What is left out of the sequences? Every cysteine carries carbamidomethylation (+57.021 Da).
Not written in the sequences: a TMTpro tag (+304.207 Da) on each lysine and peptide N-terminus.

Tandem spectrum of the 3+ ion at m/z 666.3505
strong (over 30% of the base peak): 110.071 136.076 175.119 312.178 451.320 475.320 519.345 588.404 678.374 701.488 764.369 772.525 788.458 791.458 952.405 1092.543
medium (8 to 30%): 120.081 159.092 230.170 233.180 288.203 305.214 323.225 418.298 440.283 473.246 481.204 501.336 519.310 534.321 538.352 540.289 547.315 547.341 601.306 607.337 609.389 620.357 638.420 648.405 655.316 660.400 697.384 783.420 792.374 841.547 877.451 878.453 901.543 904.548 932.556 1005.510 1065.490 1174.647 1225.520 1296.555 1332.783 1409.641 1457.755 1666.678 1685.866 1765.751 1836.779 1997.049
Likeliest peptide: GLLIACLCHDLDHR (confidence 0.98)
PTMs: only the fixed ones
Share of listed intensity explained: 40%
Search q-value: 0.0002
From protein: cAMP and cAMP-inhibited cGMP 3',5'-cyclic phosphodiesterase 10A (Pde10a, Q9QYJ6)
Peaks accounted for:
- 110.071: Imm-H
- 175.119: y1+
- 305.214: tag ion
- 312.178: y2+
- 475.320: b2+
- 481.204: internal HDLD
- 540.289: y4+
- 588.404: b3+
- 655.316: y5+
- 701.488: b4+
- 772.525: b5+
- 792.374: y6+
- 932.556: b6+
- 952.405: y7+
- 1065.490: y8+
- 1225.520: y9+
- 1296.555: y10+
- 1409.641: y11+
- 1457.755: b10+
- 1685.866: b12+
- 1997.049: parent+
Looks chimeric with: SSQALLSQLYQSPNR [z=3] - y4+ 473.246, y5+ 601.306, b3+ 607.337, b4+ 678.374, y6+ 764.369, b5+ 791.458, y7+ 877.451, b6+ 904.548, y8+ 1005.510, y9+ 1092.543

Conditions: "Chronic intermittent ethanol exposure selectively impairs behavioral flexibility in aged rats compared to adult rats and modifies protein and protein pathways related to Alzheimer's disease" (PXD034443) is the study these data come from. This sample is of Rattus norvegicus origin. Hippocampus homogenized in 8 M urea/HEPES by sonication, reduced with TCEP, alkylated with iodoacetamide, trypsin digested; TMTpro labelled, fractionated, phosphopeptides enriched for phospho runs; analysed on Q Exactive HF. Sample details: material: hippocampus; time: aged (70 weeks old at start); tmt mix: ethanol gavage and water gavage rats; fraction: 11. The proteins were cleaved with trypsin. Instrument: Q Exactive HF.